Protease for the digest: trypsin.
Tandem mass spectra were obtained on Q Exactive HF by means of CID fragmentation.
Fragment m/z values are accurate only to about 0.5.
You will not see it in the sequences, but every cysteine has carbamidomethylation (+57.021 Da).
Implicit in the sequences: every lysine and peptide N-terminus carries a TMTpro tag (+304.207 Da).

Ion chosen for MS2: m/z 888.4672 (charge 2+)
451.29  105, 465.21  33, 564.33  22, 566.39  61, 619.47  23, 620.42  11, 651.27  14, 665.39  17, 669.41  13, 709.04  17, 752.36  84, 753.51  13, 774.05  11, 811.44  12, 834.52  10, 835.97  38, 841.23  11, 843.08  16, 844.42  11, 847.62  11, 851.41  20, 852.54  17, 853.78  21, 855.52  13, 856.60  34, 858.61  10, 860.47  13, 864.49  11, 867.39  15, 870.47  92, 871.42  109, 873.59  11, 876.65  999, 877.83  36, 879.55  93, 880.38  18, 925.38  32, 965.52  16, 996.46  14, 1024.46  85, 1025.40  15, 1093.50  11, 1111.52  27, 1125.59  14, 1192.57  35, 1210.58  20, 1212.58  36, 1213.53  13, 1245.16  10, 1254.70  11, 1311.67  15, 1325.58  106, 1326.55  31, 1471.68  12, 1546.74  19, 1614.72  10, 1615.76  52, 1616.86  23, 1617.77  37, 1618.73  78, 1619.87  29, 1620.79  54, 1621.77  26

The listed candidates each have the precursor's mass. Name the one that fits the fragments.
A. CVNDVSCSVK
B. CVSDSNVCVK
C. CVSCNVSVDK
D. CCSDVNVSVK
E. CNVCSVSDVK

Choice C (CVSCNVSVDK).

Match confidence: firm
Matched peaks:
y1 451.29
b1 465.21
b2 564.33
y2 566.39
y3 665.39
y4 752.36
y4 isotope 753.51
y5 851.41
prec-H2O^2 879.55
b5 925.38
b6 1024.46
b6 isotope 1025.40
b7 1111.52
b8-H2O 1192.57
b8 1210.58
y8 1212.58
y8 isotope 1213.53
b9 1325.58
b9 isotope 1326.55